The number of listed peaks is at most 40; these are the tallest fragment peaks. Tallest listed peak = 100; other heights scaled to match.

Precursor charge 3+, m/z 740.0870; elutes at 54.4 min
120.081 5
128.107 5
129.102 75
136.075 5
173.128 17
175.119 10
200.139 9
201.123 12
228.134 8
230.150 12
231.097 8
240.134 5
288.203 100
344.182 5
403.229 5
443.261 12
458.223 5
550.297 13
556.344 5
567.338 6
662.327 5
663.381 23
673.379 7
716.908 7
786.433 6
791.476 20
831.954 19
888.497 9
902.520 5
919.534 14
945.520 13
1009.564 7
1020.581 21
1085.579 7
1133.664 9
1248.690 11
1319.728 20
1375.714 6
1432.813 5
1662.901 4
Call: VTKNITEIADLTQKIFDLR [0.99]
PTMs: none | Formula: C99H168N26O31 | Explained intensity: 80% | Taxon: Homo sapiens
Assigned peaks:
120.081 immonium F
173.128 a2
175.119 y1
200.139 int(NI-CO)
201.123 b2
228.134 int(NI)
230.150 int(TK)
231.097 int(TE)
288.203 y2
344.182 int(ITE)
403.229 y3
443.261 b4
458.223 int(NITE)
550.297 y4
556.344 b5
567.338 y9²⁺
663.381 y5
673.379 y17³⁺
716.908 y12²⁺
786.433 b7
791.476 y6
831.954 y14²⁺
888.497 y15²⁺
919.534 y7
945.520 y16²⁺
1009.564 y17²⁺
1020.581 y8
1085.579 b10
1133.664 y9
1248.690 y10
1319.728 y11
1432.813 y12
1662.901 y14

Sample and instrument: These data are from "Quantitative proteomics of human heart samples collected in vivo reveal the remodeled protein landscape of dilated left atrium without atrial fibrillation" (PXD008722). Species of origin: Homo sapiens. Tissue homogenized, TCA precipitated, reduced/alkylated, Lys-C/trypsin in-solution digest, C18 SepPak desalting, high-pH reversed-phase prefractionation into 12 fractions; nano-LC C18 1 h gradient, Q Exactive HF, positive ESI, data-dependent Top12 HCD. Sample details: material: right atrium biopsy; clinical group: mitral valve regurgitation; fraction: 6. Enzyme used for proteolysis: trypsin. Tandem mass spectra were obtained by HCD.